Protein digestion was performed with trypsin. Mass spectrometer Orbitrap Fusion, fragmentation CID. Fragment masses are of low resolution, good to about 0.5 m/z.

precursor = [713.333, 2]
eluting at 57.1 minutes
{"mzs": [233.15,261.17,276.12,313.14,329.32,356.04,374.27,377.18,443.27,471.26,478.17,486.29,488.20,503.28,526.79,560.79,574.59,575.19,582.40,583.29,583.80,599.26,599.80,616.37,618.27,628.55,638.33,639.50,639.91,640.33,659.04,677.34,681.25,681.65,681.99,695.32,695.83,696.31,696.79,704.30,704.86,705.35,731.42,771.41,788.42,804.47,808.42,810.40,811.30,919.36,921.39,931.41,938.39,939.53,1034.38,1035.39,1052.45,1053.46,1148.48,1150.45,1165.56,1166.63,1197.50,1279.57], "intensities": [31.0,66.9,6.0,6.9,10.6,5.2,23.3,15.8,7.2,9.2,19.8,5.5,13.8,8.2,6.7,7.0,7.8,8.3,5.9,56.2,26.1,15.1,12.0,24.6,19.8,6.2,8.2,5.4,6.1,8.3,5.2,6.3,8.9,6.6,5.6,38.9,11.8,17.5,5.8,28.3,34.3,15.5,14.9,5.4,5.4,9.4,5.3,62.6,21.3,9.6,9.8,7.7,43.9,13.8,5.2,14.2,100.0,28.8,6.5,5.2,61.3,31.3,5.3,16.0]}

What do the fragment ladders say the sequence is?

Precursor at m/z 713.333 and 2+, hence neutral mass 1424.651 Da.

y ions in order from the C-terminus, measured from water plus a proton (19.018):
y2 276.12: +257.10 = maybe A + W, or C(+57.02) + P, or E + K/Q, or R + T; order not shown
y3 377.18: +101.06 = T
y4 478.17: +100.99 = T
y5 638.33: +160.16 = C(+57.02)
y6 695.32: +56.99 = G
y7 810.40: +115.08 = D
y8 938.39: +127.99 = K/Q
y9 1052.45: +114.06 = N
y10 1165.56: +113.11 = L/I
MH+ - last y ion: 260.10 = maybe E + M, or F + L/I, or L/I + M(+15.99), or P + Y; order not shown

We read the b series from the N-terminus, starting from a proton (1.007):
b2 261.17: +260.16 = maybe E + M, or F + L/I, or L/I + M(+15.99), or P + Y; order not shown
b3 374.27: +113.10 = L/I
b4 488.20: +113.93 = N
b5 616.37: +128.17 = K/Q
b6 731.42: +115.05 = D
b7 788.42: +57.00 = G
b 1150.45: +362.03 = an unassigned stretch
b 1279.57: +129.12 = E
Last b ion to whole peptide (MH+, less water): 128.08 = K/Q

Sequence with mass gaps: [gap 260.16]LN(K/Q)DGC[+57.0215]TTE(K/Q). Leu and Ile weigh the same, so both are written L.

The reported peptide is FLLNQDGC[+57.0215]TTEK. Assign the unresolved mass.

The gap of 260.16 is FL, calculated 260.152.
Whole peptide: calculated 1424.661 Da, measured 1424.651.

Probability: 0.99
Explained peaks: 1052.45 = y9 | 261.17 = b2 | 810.40 = y7 | 1165.56 = y10 | 583.29 = y10^2 | 938.39 = y8 | 695.32 = y6 | 1166.63 = y10 isotope | 233.15 = a2 | 1053.46 = y9 isotope | 704.30 = parent-H2O^2 | 616.37 = b5 | 374.27 = b3 | 811.30 = y7 isotope | 478.17 = y4 | 1279.57 = b11 | 377.18 = y3 | 599.26 = b5-NH3 | 731.42 = b6 | 1035.39 = y9-NH3 | 939.53 = y8 isotope | 488.20 = b4 | 921.39 = y8-NH3 | 471.26 = b4-NH3 | 638.33 = y5 | 931.41 = b8-NH3 | 526.79 = y9^2 | 1148.48 = y10-NH3 | 677.34 = y6-H2O | 639.91 = y11^2 | 276.12 = y2 | 771.41 = b7-NH3 | 788.42 = b7 | 1150.45 = b10 | 1034.38 = y9-H2O